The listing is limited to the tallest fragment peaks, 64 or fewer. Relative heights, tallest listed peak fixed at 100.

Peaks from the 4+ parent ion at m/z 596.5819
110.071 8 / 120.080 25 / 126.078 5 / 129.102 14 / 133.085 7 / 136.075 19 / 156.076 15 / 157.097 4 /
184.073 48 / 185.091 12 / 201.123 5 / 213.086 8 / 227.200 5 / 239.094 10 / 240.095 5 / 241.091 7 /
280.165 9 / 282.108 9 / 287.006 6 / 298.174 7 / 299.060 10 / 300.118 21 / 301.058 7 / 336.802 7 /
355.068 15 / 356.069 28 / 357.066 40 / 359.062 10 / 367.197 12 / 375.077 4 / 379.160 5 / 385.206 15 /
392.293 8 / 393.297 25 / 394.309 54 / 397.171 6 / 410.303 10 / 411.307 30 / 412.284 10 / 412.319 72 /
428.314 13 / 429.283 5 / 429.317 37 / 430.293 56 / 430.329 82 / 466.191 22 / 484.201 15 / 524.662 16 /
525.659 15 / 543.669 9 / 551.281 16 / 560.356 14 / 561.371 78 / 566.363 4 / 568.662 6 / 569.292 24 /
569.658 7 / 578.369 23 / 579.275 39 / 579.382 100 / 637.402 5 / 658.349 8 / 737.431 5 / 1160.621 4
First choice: GNPKLNLAFIANLFNRYPALH
Match probability: 0.60
Observed mass: 2382.298 Da
Annotation:
y1 156.08
y11++ 658.35
b7 737.43
immonium H 110.07
immonium F 120.08
immonium Y 136.08

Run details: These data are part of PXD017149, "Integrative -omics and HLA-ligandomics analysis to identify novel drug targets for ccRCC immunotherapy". The analysed material came from Homo sapiens. HLA class I (W6/32) and class II (Tü39, L243) peptide complexes immunoaffinity purified from tissue; peptides analysed by reversed-phase nanoLC-MS/MS on LTQ Orbitrap, five technical replicates per sample; Proteome Discoverer search, unspecific cleavage, 5% FDR. Recorded for this sample: material: tumor tissue; clinical group: clear cell renal cell carcinoma; extract: HLA class II peptides (Tü39 and L243 immunoprecipitation). There was no protease digestion in this experiment. For these measurements the instrument was LTQ Orbitrap and fragmentation was done by HCD.